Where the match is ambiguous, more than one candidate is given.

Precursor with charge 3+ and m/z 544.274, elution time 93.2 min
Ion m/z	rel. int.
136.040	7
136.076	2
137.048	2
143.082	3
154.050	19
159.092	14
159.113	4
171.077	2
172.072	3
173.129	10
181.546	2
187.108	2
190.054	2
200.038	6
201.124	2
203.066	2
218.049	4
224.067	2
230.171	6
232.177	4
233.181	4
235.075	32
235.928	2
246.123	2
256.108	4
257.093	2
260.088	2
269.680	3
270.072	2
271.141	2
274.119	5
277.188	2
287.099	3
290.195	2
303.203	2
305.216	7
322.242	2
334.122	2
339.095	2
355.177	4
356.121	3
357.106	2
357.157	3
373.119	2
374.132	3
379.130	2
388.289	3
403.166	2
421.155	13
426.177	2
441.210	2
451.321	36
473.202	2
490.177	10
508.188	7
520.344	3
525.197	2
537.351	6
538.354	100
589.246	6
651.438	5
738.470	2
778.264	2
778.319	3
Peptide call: SM(+15.99)WSVNGDSISK(+304.21)
Estimated probability: 0.99
Modifications: oxidation on M2 and a TMTpro tag on K12 | Formula: C63[13C]7H112N16[15N]2O24S | Calculated monoisotopic mass: 1629.7993 Da | Share of listed intensity explained: 72% | Bonds covered: 8 of 11 | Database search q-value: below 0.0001 | Protein: Synaptojanin-1 (Synj1, Q8CHC4) | Precursor neutral mass: 1629.800 Da | Order not shown by the fragments: S1-M2, V5-G7
Peak annotations: 159.092 = immonium W | 159.113 = int(SV-CO) | 171.077 = b2-CH4SO | 172.072 = int(NG) | 173.129 = int(SI-CO) | 187.108 = int(SV) | 201.124 = int(SI) | 203.066 = int(DS) | 235.075 = b2 | 246.123 = int(WS-CO) | 256.108 = int(WS-H2O) | 260.088 = int(GDS) | 269.680 = y2²⁺ | 271.141 = int(VNG) | 274.119 = int(WS) | 287.099 = int(NGD) | 305.216 = tag ion | 334.122 = int(M(+15.99)W) | 357.157 = b3-CH4SO | 374.132 = int(NGDS) | 421.155 = b3 | 451.321 = y1 | 490.177 = b4-H2O | 508.188 = b4 | 520.344 = y2-H2O | 538.354 = y2 | 589.246 = b5-H2O | 651.438 = y3 | 738.470 = y4 | 778.319 = b7

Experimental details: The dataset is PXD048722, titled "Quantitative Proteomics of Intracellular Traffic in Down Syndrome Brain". Organism of origin: Mus musculus. Sample details: strain: Ts65Dn x B6C3F1 offspring; material: cerebral cortex synaptic fraction; extract: Triton-insoluble synaptic fraction. The proteins had been digested by trypsin. MS used: Orbitrap Fusion.